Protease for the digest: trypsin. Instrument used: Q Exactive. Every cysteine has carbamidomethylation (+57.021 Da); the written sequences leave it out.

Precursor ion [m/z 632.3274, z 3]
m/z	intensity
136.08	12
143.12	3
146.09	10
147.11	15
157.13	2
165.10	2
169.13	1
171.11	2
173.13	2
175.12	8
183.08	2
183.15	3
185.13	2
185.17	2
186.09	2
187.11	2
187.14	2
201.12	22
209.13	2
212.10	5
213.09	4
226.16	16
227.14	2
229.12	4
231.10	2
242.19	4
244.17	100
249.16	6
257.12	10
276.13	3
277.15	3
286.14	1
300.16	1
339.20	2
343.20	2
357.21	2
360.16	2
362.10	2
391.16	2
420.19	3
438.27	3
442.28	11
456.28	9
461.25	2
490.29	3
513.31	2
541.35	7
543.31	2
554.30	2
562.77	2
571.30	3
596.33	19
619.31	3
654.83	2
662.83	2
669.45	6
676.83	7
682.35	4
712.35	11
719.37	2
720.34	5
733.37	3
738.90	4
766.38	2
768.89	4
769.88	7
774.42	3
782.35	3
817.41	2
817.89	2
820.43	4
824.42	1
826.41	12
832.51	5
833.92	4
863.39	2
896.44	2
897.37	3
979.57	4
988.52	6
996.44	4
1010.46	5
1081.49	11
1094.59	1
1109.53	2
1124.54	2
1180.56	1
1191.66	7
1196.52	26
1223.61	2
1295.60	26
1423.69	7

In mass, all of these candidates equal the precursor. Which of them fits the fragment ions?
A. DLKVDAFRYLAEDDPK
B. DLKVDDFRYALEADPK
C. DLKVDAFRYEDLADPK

C, which is DLKVDAFRYEDLADPK. In terms of matched b and y ions, the counts are 12 for A, 14 for B and 16 for C.

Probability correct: 99%
Assignments: [(147.11, "y1"), (244.17, "y2"), (543.31, "y5"), (662.83, "y11++"), (720.34, "y12++"), (769.88, "y13++"), (833.92, "y14++"), (229.12, "b2"), (357.21, "b3"), (456.28, "b4"), (571.30, "b5"), (619.31, "b10++"), (676.83, "b11++"), (733.37, "b12++"), (768.89, "b13++"), (826.41, "b14++"), (226.16, "y2-H2O"), (227.14, "y2-NH3"), (339.20, "b3-H2O"), (438.27, "b4-H2O"), (277.15, "b5-H2O++"), (817.41, "b14-H2O++"), (817.89, "b14-NH3++"), (201.12, "a2"), (157.13, "LA-CO internal"), (185.13, "LA internal"), (213.09, "DP internal"), (242.19, "LK internal"), (286.14, "VDA internal"), (300.16, "DLA internal"), (343.20, "KVD internal"), (136.08, "Y immonium")]
Likely co-fragmented peptide: FQDVFNPALGR, 2+, precursor 632.33. Ions: y1 175.12, b2 276.13, b3 391.16, y5 513.31, y7 774.42, y9 988.52